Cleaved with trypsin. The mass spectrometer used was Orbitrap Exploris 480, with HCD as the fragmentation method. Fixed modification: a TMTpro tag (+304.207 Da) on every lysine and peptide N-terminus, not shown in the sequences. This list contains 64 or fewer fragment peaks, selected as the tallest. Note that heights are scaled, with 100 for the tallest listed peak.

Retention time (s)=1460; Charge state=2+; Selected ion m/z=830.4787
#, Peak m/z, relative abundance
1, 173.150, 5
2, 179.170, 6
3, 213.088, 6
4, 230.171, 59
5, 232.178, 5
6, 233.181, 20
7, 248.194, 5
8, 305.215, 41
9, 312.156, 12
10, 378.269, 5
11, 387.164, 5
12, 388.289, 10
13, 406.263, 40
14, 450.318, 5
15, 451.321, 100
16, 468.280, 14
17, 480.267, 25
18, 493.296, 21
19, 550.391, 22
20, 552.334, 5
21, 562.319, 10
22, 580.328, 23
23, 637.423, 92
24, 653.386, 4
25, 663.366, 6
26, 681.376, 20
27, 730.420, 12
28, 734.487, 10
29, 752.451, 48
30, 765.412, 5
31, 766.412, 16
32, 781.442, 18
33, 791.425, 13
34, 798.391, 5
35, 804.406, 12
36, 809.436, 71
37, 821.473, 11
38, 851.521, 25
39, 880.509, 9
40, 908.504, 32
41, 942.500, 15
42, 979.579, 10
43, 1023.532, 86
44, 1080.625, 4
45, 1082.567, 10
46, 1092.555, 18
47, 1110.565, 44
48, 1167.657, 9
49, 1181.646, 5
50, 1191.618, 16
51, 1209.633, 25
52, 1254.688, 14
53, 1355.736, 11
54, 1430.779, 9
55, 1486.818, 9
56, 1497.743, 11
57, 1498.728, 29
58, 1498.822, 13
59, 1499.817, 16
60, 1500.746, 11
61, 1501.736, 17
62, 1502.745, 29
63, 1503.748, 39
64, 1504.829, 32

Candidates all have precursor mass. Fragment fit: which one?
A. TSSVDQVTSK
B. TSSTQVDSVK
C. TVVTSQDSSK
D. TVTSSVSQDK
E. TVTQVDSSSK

The answer is B, TSSTQVDSVK. Matching b and y ions: 8 for A, 18 for B, 4 for C, 6 for D and 4 for E.

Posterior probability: 99%
What each peak is: 305.215: cleaved tag; 378.269: a1; 406.263: b1; 451.321: y1; 493.296: b2; 550.391: y2; 552.334: a3; 562.319: b3-H2O; 580.328: b3; 637.423: y3; 653.386: a4; 663.366: b4-H2O; 681.376: b4; 752.451: y4; 781.442: a5; 791.425: b5-H2O; 809.436: b5; 821.473: parent-H2O++; 851.521: y5; 880.509: a6; 908.504: b6; 979.579: y6; 1023.532: b7; 1080.625: y7; 1082.567: a8; 1092.555: b8-H2O; 1110.565: b8; 1167.657: y8; 1191.618: b9-H2O; 1209.633: b9; 1254.688: y9